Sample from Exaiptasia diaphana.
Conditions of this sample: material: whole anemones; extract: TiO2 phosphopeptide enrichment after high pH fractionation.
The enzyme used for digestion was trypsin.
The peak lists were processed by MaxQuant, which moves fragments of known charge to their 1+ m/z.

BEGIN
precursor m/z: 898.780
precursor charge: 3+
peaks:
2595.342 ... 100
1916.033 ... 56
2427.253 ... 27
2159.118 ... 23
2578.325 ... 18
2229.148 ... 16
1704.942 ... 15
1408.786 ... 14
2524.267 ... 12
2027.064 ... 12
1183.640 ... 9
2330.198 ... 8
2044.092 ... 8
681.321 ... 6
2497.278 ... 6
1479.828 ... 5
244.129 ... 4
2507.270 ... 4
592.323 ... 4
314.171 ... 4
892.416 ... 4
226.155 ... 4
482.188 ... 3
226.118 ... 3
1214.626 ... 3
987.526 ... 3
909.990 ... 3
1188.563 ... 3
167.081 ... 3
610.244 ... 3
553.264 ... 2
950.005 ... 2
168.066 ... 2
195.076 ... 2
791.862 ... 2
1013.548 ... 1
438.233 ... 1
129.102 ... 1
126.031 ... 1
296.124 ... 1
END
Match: VS[+79.9663]PTADQPNPQAPKPVGAAGLQGTNAK (fairly high)
Mods: phosphorylation on S2 | Calculated monoisotopic mass: 2693.3174 Da | From protein: Uncharacterized protein (A0A913XZV1) | Location: 960-986 | Measured neutral mass: 2693.318 Da
Peaks accounted for: 129.102 y1-H2O, 226.118 internal QP, 226.155 internal PK, 438.233 b5-H3PO4, 553.264 b6-H3PO4, 592.323 y13(2+), 681.321 b7-H3PO4, 892.416 b9-H3PO4, 909.990 y19(2+), 950.005 y20-NH3(2+), 987.526 y11, 1013.548 y21-H2O(2+), 1183.640 y13, 1188.563 b12-H3PO4, 1214.626 y25(2+), 1408.786 y15, 1479.828 y16, 1704.942 y18, 1916.033 y20, 2027.064 y21-NH3, 2044.092 y21, 2159.118 y22, 2497.278 y26-H3PO4